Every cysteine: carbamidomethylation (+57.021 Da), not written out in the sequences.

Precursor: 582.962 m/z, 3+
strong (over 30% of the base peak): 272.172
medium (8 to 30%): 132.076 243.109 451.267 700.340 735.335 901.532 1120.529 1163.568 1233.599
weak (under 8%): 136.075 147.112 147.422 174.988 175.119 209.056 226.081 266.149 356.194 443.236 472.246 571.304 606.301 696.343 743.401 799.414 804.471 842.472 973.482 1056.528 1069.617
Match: NQIM(+15.99)DSTVVLDKDPR
Posterior probability: 90%
PTMs: oxidation on M4
Calculated monoisotopic mass: 1745.8618 Da
Intensity explained: 50%
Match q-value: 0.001
From protein: Inner centromere protein A isoform X1 (LOC113502905, A0A7E5WIE1)
Observed mass: 1745.864 Da
Order taken from the database: N1-Q2, M4-V8, L10-D13
Annotated peaks: y_1+ 175.119 | y_2+ 272.172 | y_6+ 743.401 | y_7+ 842.472 | y_12++ 696.343 | b_2+ 243.109 | b_3+ 356.194 | b_2-NH3+ 226.081

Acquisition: Species listed for the study: Spodoptera frugiperda and Trichoplusia ni. Experimental condition: strain: High Five; material: cells; extract: tryptic peptides, high pH reversed-phase prefractionated; method: MaxQuant Andromeda peak list, HCD FTMS. Cleaved with trypsin. The peak lists were processed by MaxQuant, which moves fragments of known charge to their 1+ m/z.